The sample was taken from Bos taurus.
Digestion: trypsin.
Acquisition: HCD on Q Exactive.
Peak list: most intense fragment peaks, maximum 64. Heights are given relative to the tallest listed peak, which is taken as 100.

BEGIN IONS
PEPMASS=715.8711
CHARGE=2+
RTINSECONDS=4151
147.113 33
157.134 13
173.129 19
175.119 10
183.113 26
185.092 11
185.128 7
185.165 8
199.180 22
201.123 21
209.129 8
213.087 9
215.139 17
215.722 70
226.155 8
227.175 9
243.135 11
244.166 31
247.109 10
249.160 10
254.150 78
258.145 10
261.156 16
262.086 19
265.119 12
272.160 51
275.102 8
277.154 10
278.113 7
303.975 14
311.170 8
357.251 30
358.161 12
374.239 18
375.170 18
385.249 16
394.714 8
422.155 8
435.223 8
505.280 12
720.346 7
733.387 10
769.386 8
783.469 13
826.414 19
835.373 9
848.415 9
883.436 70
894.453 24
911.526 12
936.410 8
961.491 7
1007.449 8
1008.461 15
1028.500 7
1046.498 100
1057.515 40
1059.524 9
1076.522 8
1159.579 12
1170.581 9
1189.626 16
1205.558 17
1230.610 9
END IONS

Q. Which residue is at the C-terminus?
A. Lysine, K.

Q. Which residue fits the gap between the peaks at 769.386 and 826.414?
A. The step is 57.028; glycine (G) has residue mass 57.021 and matches it.

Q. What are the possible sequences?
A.
1. LSAIYGGTYMLNK (confidence 99%)

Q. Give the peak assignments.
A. y_9 = 1046.498; b_3-H2O = 254.150; y_8 = 883.436; b_3 = 272.160; y_1 = 147.113; a_3 = 244.166; a_4 = 357.251; b_2-H2O = 183.113; b_2 = 201.123; a_2 = 173.129; y_7 = 826.414; y_3 = 374.239; b_4 = 385.249; y_2 = 261.156; int(AI-CO) = 157.134; y_4 = 505.280; y_10 = 1159.579; int(TY) = 265.119; int(TY-H2O) = 247.109; int(IY) = 277.154; int(IY-CO) = 249.160; b_11 = 1170.581; y_11 = 1230.610; int(SAIY) = 435.223; y_6 = 769.386; int(YGG) = 278.113; int(AI) = 185.128

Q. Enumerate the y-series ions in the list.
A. y1, y2, y3, y4, y6, y7, y8, y9, y10 and y11.

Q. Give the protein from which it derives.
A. Rab GDP dissociation inhibitor alpha (GDI1, P21856), residues 241 to 253; the same sequence is also encoded elsewhere (other genes: 1).

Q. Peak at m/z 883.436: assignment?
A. The signal at m/z 883.436 corresponds to y_8, namely the last 8 residues (GGTYMLNK), charge 1+.